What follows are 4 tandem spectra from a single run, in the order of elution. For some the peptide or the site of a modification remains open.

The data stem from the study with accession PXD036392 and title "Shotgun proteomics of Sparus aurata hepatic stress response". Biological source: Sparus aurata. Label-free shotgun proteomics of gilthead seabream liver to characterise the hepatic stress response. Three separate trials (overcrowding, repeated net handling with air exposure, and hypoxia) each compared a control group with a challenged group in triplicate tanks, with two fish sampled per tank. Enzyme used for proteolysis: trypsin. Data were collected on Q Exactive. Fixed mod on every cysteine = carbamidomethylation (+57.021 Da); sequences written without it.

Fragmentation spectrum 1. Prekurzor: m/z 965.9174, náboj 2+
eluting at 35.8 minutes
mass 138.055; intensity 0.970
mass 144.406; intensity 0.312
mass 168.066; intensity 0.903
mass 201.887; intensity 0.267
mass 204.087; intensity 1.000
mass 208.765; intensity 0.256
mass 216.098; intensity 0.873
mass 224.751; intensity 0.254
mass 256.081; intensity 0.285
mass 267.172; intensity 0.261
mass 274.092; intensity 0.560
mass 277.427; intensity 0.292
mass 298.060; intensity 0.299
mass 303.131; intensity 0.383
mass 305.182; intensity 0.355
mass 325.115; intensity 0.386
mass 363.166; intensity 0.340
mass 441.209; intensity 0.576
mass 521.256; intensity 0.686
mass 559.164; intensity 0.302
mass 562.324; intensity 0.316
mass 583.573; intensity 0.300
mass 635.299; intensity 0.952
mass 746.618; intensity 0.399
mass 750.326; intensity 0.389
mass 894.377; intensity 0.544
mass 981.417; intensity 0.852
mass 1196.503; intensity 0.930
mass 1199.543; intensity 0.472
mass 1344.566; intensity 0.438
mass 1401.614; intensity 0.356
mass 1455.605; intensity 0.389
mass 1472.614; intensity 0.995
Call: SQSGVEFNTSGSN(+0.98)NTDTGK (0.75); alternatively SQSGVEFNTSGSNN(+0.98)TDTGK (0.20)
These differ only in where the modification sits.
Labelled peaks under the best match: {"b2": 216.098, "b3": 303.131, "y3": 305.182, "int FNT": 363.166, "b5-H2O": 441.209, "y5": 521.256, "y6": 635.299, "y7": 750.326, "y9": 894.377, "y10": 981.417, "y12": 1196.503, "y14": 1472.614}

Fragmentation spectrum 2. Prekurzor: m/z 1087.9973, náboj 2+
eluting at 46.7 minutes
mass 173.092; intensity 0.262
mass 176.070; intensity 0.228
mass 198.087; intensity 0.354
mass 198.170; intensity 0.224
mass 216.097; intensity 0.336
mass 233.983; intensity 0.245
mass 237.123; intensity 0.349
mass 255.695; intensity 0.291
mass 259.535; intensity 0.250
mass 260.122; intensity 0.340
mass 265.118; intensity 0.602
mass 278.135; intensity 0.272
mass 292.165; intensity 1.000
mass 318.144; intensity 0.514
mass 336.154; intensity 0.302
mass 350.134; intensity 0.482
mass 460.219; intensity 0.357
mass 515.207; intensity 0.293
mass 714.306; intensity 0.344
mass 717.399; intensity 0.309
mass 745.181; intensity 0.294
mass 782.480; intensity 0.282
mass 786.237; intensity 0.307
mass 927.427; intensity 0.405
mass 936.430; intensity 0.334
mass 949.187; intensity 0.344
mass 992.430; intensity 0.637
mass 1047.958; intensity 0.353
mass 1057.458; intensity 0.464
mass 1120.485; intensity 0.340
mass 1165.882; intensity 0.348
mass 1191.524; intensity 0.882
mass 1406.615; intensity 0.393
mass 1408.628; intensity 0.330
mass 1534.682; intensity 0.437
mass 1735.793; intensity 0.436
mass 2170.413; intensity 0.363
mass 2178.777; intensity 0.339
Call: GEYKPSGSADQASQQSLYTAS (0.90)
Mods: none
Elemental formula: C91H139N25O37
Cleavages seen: 7 of 20
Labelled peaks: {"int GSA-H2O": 198.087, "int GSA": 216.097, "y3-H2O": 260.122, "y3": 278.135, "int YTA-H2O": 318.144, "int YTA": 336.154, "b3": 350.134, "b4-H2O": 460.219, "int PSGSAD": 515.207, "b10": 992.430, "b11": 1120.485, "b12": 1191.524, "b14": 1406.615, "b15": 1534.682}

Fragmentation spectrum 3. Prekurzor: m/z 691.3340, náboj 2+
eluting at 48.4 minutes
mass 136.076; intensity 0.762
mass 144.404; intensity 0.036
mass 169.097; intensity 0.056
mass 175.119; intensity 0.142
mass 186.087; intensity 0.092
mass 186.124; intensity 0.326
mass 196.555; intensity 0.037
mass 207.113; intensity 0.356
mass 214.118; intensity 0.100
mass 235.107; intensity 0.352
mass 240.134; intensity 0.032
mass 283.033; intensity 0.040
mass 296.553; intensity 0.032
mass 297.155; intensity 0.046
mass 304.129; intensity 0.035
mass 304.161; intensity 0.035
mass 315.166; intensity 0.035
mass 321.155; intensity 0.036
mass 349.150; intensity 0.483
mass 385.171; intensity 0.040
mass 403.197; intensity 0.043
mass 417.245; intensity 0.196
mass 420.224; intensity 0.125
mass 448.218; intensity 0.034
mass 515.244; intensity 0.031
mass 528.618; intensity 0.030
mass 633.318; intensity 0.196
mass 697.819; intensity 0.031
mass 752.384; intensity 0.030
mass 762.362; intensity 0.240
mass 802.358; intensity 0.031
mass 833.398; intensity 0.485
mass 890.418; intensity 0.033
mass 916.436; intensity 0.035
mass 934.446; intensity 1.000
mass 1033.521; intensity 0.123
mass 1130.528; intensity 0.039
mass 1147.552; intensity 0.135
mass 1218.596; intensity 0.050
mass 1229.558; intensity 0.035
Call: YANVTAETDLER (0.75)
Labelled peaks: {"Y immonium": 136.076, "y1": 175.119, "int AN": 186.087, "int NV-CO": 186.124, "a2": 207.113, "int NV": 214.118, "b2": 235.107, "int NVT-H2O": 297.155, "y2": 304.161, "int NVT": 315.166, "a3": 321.155, "b3": 349.150, "y3": 417.245, "a4": 420.224, "b4": 448.218, "y4-NH3": 515.244, "y5": 633.318, "y6": 762.362, "y7": 833.398, "y8-H2O": 916.436, "y8": 934.446, "y9": 1033.521, "y10-NH3": 1130.528, "y10": 1147.552, "y11": 1218.596}

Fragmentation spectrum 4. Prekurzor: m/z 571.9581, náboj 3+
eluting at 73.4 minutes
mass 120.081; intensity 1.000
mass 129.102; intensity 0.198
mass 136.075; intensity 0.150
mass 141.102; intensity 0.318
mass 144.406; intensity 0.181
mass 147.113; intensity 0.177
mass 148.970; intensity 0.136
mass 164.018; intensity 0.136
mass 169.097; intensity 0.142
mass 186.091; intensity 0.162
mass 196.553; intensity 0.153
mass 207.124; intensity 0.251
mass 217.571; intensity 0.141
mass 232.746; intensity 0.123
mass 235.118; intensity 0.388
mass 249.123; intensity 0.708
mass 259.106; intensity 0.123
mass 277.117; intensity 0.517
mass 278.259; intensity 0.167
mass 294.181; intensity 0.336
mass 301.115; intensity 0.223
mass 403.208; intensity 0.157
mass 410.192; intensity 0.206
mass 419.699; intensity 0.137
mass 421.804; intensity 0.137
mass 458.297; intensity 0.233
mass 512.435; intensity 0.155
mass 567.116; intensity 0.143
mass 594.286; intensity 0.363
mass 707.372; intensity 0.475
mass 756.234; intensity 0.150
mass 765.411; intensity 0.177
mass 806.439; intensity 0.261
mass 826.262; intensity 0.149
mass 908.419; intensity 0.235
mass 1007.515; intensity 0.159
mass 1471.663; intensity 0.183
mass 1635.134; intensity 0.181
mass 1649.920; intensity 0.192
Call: PAPHFEGTAVINGEFK (0.90)
Mods: none
Elemental formula: C79H116N20O23
Cleavages seen: 7 of 15
Labelled peaks: {"F immonium": 120.081, "y1-H2O": 129.102, "a2": 141.102, "y1": 147.113, "b2": 169.097, "y2": 294.181, "int NGE": 301.115, "b4": 403.208, "b8-H2O²⁺": 410.192, "y5": 594.286, "y6": 707.372, "y7": 806.439, "b9": 908.419}